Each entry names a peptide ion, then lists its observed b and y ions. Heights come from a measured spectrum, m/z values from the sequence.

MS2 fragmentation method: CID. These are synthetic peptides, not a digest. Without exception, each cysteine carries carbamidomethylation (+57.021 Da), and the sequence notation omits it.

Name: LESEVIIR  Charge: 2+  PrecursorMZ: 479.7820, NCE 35
175.119 30 y(1)
243.134 400 b(2)
288.203 70 y(2)
330.166 30 b(3)
358.719 10 y(6)(2+)
401.287 120 y(3)
459.209 40 b(4)
500.355 80 y(4)
558.277 50 b(5)
629.398 60 y(5)
671.361 40 b(6)
716.430 999 y(6)
784.445 40 b(7)
845.473 30 y(7)

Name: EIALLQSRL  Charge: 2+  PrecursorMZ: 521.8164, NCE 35
243.134 369 b(2)
288.203 71 y(2)
308.692 12 y(5)(2+)
314.171 71 b(3)
365.235 48 y(6)(2+)
375.235 369 y(3)
400.753 107 y(7)(2+)
427.255 155 b(4)
456.269 987 b(8)(2+)
457.295 297 y(8)(2+)
503.294 999 y(4)
540.339 107 b(5)
616.378 761 y(5)
668.398 214 b(6)
729.462 166 y(6)
755.430 24 b(7)
800.499 309 y(7)
911.531 166 b(8)

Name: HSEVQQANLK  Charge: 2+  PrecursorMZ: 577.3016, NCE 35
225.098 430 b(2)
260.197 220 y(2)
291.138 20 b(5)(2+)
354.141 150 b(3)
355.167 90 b(6)(2+)
374.240 230 y(3)
390.685 110 b(7)(2+)
400.735 20 y(7)(2+)
445.277 260 y(4)
447.707 50 b(8)(2+)
453.209 330 b(4)
465.256 10 y(8)(2+)
504.249 350 b(9)(2+)
508.772 40 y(9)(2+)
581.268 30 b(5)
701.394 270 y(6)
709.326 270 b(6)
780.363 290 b(7)
800.462 380 y(7)
894.406 539 b(8)
929.505 919 y(8)
1007.490 490 b(9)
1016.537 999 y(9)

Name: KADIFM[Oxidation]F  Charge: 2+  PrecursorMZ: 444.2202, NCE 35
166.086 390 y(1)
313.122 270 y(2)
315.166 50 b(3)
361.681 669 b(6)(2+)
428.250 290 b(4)
460.190 280 y(3)
573.274 40 y(4)
575.319 340 b(5)
688.301 30 y(5)
722.354 999 b(6)

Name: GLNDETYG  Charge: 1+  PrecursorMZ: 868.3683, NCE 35
400.183 43 b(4)
469.193 11 y(4)
529.225 141 b(5)
584.220 33 y(5)
630.273 434 b(6)
698.263 43 y(6)
793.336 999 b(7)

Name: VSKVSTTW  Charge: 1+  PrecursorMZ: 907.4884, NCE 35
306.145 20 y(2)
315.203 50 b(3)
414.271 230 b(4)
501.303 80 b(5)
593.293 70 y(5)
602.351 240 b(6)
703.398 999 b(7)
721.388 260 y(6)
808.420 40 y(7)

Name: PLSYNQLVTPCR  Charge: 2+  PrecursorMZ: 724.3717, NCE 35
211.144 20 b(2)
298.176 40 b(3)
432.202 559 y(3)
461.239 20 b(4)
533.250 999 y(4)
575.282 40 b(5)
619.303 20 y(10)(2+)
632.318 320 y(5)
675.845 20 y(11)(2+)
703.341 80 b(6)
745.403 210 y(6)
816.425 100 b(7)
873.461 120 y(7)
915.493 330 b(8)
987.504 170 y(8)
1016.541 250 b(9)
1150.567 120 y(9)
1237.599 350 y(10)
1273.625 20 b(11)
1350.683 10 y(11)

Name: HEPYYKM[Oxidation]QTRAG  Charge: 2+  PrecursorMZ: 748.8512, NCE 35
267.109 226 b(2)
532.284 27 y(5)
615.800 613 y(10)(2+)
675.817 67 b(10)(2+)
679.319 53 y(6)
680.322 93 y(11)(2+)
690.288 27 b(5)
711.335 27 b(11)(2+)
807.414 40 y(7)
970.477 40 y(8)
1133.541 13 y(9)
1230.594 999 y(10)
1359.636 13 y(11)

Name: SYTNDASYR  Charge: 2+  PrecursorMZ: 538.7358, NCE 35
175.119 20 y(1)
251.103 270 b(2)
338.182 80 y(2)
352.150 100 b(3)
413.688 180 y(7)(2+)
425.214 210 y(3)
466.193 20 b(4)
495.220 40 y(8)(2+)
496.251 180 y(4)
581.220 90 b(5)
611.278 130 y(5)
652.257 50 b(6)
725.321 250 y(6)
739.289 20 b(7)
826.369 999 y(7)
902.353 10 b(8)

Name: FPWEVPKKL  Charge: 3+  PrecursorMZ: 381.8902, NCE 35
243.176 30 y(4)(2+)
245.128 40 b(2)
260.197 10 y(2)
292.710 110 y(5)(2+)
442.737 10 b(7)(2+)
450.271 290 y(7)(2+)
485.345 60 y(4)
498.797 999 y(8)(2+)
506.784 20 b(8)(2+)
560.250 60 b(4)
584.413 20 y(5)
713.456 20 y(6)